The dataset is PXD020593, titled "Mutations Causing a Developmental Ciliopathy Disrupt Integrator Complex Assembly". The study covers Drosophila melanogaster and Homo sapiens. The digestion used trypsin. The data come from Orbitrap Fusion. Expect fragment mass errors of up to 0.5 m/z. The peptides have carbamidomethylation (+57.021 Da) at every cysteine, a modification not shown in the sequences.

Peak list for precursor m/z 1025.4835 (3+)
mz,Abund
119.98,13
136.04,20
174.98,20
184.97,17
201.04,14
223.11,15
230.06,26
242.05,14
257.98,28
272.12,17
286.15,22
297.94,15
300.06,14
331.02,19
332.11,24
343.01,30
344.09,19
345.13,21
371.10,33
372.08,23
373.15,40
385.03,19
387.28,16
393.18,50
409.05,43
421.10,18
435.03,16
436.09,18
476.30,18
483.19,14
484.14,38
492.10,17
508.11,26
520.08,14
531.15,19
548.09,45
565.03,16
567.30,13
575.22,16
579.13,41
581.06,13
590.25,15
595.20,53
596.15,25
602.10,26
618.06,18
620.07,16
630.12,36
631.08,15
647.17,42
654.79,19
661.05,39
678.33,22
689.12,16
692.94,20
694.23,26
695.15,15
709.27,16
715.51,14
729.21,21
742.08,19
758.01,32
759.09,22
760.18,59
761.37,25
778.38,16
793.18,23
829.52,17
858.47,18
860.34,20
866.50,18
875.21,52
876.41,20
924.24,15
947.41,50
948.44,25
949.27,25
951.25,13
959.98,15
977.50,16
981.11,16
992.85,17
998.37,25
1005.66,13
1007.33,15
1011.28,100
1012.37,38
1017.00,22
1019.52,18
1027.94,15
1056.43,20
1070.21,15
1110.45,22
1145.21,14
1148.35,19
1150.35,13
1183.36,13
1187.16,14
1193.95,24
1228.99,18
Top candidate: IGDYVLVDPSAEEEVCSTVSMVVSVSM[Oxidation]R
Confidence: moderate
Not ruled out: IGDYVLVDPSAEEEVCSTVSM[Oxidation]VVSVSMR (very weak)
Organism: Drosophila melanogaster
Neutral mass: 3073.429 Da
Annotated peaks (top candidate): y9 at 1011.28 | b7 at 760.18 | y5 at 595.20 | b8 at 875.21 | b5 at 548.09 | y3 at 409.05 | b6 at 661.05 | y9 iso1 at 1012.37 | a3 at 257.98 | y6 at 694.23 | y4 at 508.11 | b7 iso1 at 761.37 | y5 iso1 at 596.15 | y7 at 793.18 | y10 at 1110.45 | immonium Y at 136.04 | y1 at 174.98 | prec-H2O+++ at 1019.52 | y6 iso1 at 695.15 | y8 at 924.24